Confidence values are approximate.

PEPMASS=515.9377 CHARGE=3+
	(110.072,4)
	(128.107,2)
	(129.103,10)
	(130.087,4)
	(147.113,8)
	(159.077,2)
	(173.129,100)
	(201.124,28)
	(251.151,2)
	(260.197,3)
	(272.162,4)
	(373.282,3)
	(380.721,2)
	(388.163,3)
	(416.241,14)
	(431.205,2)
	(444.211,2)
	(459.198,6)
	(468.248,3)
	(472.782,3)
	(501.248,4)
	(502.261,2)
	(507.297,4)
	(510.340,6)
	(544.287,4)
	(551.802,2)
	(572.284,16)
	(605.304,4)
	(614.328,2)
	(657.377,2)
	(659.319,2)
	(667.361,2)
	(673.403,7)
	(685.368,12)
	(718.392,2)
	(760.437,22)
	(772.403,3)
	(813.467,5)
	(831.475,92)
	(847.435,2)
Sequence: DAKEVGVEIHSFSK
Probability correct: 90%
Competing matches: nothing close
PTMs: none
Elemental formula: C68H108N18O23
Precursor error: +5.0 ppm
Intensity explained: 11%
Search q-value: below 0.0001
Protein match: LL-diaminopimelate aminotransferase (dapL, Q6LX26)
Residues: 238-251
Protein's organism: Methanococcus maripaludis
Order not fixed by the main ion series: D1-E4, G6-V7, S11-S13
Peak annotations:
	(110.072,4) imm(H)
	(128.107,2) none
	(129.103,10) y1-H2O
	(130.087,4) y1-NH3
	(147.113,8) y1
	(159.077,2) a2
	(173.129,100) none
	(201.124,28) none
	(251.151,2) none
	(260.197,3) none
	(272.162,4) none
	(373.282,3) none
	(380.721,2) none
	(388.163,3) none
	(416.241,14) none
	(431.205,2) none
	(444.211,2) b4
	(459.198,6) none
	(468.248,3) y4
	(472.782,3) none
	(501.248,4) none
	(502.261,2) y9^2
	(507.297,4) none
	(510.340,6) none
	(544.287,4) none
	(551.802,2) y10^2
	(572.284,16) none
	(605.304,4) y5
	(614.328,2) none
	(657.377,2) none
	(659.319,2) none
	(667.361,2) none
	(673.403,7) none
	(685.368,12) none
	(718.392,2) y6
	(760.437,22) none
	(772.403,3) none
	(813.467,5) none
	(831.475,92) none
	(847.435,2) y7

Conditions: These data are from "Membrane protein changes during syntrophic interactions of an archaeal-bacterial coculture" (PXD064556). The study covers Nitratidesulfovibrio vulgaris str. Hildenborough and Methanococcus maripaludis S2. Conditions of this sample: treatment: monoculture; material: whole cells; medium: CCMA medium, anaerobic, 37 °C; time: stationary phase. Proteins were digested with trypsin. Which instrument and fragmentation? Orbitrap Exploris 480 and HCD.